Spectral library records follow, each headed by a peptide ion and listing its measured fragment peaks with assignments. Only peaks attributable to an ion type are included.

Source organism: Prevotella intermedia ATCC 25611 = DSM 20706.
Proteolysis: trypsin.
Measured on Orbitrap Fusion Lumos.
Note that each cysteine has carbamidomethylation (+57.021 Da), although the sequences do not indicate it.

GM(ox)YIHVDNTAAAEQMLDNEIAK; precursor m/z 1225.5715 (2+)
```
110.071[47.88] imm(H)
136.076[28.81] imm(Y)
147.113[37.70] y1
205.064[79.35] b2
209.140[30.37] int HV-CO
218.150[65.77] y2
237.135[31.05] int HV
304.130[42.43] b3-CH4SO
331.234[55.47] y3
359.120[28.88] int DNE
368.128[100.00] b3
472.204[32.03] int LDNE
554.273[64.21] b5-CH4SO
574.320[82.03] y5
590.277[36.96] a5
618.272[78.76] b5
653.342[62.89] b6-CH4SO
689.347[90.14] y6
717.340[60.25] b6
768.370[25.98] b7-CH4SO
802.432[46.31] y7
933.473[47.02] y8
985.469[42.07] y18^2+
1054.495[25.90] b10-CH4SO
1118.495[29.57] b10
1125.530[29.15] b11-CH4SO
1189.532[42.94] b11
1193.572[38.96] parent-CH4SO^2+
1196.568[32.45] b12-CH4SO
1260.572[34.77] b12
1261.599[55.96] y11
1325.614[26.95] b13-CH4SO
1332.644[37.30] y12
1403.683[37.16] y13
1618.778[26.20] y15
1619.777[29.22] y15 isotope
1733.798[47.36] y16
1832.867[39.04] y17
```
Conf.: high

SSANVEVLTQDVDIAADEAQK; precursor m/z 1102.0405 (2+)
```
175.071[14.16] b2
186.087[12.27] int AN
214.119[16.54] int NV
228.098[20.64] b3-H2O
229.118[17.91] int VE
275.172[13.09] y2
343.162[20.15] int NVE
346.209[26.39] y3
360.152[50.68] b4
414.199[35.47] int ANVE
431.226[19.93] a5
441.210[13.76] b5-H2O
442.194[43.41] b5-NH3
458.189[12.70] int QDVD
459.221[53.76] b5
475.252[42.36] y4
570.253[29.30] b6-H2O
571.238[32.40] b6-NH3
588.264[38.38] b6
590.279[47.14] y5
661.317[60.74] y6
669.322[18.48] b7-H2O
670.309[22.89] b7-NH3
687.332[35.99] b7
732.354[100.00] y7
800.416[14.34] b8
845.438[48.88] y8
960.465[51.76] y9
1059.534[34.69] y10
1174.560[50.34] y11
1285.596[28.12] y12-NH3
1302.619[28.00] y12
1403.667[97.07] y13
1516.752[78.37] y14
1615.819[33.59] y15
1744.862[28.59] y16
```
Conf.: high

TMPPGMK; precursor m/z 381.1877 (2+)
```
70.065[16.66] imm(P)
74.060[7.31] a1
84.081[8.35] imm(K-NH3)
104.053[15.51] imm(M)
129.102[21.41] y1-H2O
130.086[8.78] y1-NH3
147.113[11.46] y1
155.081[11.47] int PG
195.113[5.29] int PP
205.101[89.90] a2
233.095[10.92] b2
265.144[11.39] y5^2+
278.154[9.86] y2
286.122[11.73] int PGM
335.175[16.62] y3
383.175[11.84] int MPPG
414.216[6.99] y4-H2O
432.228[77.40] y4
529.280[100.00] y5
```
Conf.: high

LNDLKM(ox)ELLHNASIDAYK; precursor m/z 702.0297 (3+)
```
110.071[54.83] imm(H)
129.102[61.13] y1-H2O
130.086[31.86] y1-NH3
136.076[57.03] imm(Y)
147.113[67.29] y1
228.134[32.42] b2
230.077[16.30] int ND
310.176[41.36] y2
343.161[85.79] b3
381.213[52.69] y3
496.240[20.19] y4
509.751[62.16] y9^2+
587.978[14.28] y15^3+
612.325[17.46] b10^2+
664.335[29.57] y17^3+
669.347[20.26] b11^2+
680.696[48.95] parent-CH4SO^3+
696.355[53.96] y6
728.874[15.05] y13-CH4SO^2+
729.374[16.52] y13-CH4SO^2+ isotope
760.873[30.47] y13^2+
767.393[55.52] y7
792.921[35.03] y14-CH4SO^2+
824.920[22.22] y14^2+
860.417[19.10] b7
862.436[45.24] b15^2+
881.438[100.00] y8
897.957[20.57] b16^2+
906.975[22.95] y16-CH4SO^2+
938.975[32.25] y16^2+
973.500[23.68] b8
1018.492[60.94] y9
1022.585[16.30] b9-CH4SO
1086.584[28.15] b9
1131.578[18.46] y10
```
Conf.: high

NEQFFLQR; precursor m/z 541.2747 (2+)
```
84.045[13.53] imm(E-H2O)
86.097[15.49] imm(L/I)
87.056[12.49] a1
101.072[32.98] imm(Q)
102.056[18.62] imm(E)
120.082[30.64] imm(F)
175.120[33.76] y1
216.100[54.59] a2
226.084[25.05] b2-H2O
244.095[44.02] b2
286.154[12.54] y2-NH3
303.180[29.52] y2
355.128[12.34] b3-NH3
372.155[33.64] b3
416.265[50.49] y3
563.335[78.37] y4
710.405[100.00] y5
821.443[16.94] y6-NH3
822.443[16.99] y6-NH3 isotope
838.464[71.14] y6
```
Conf.: high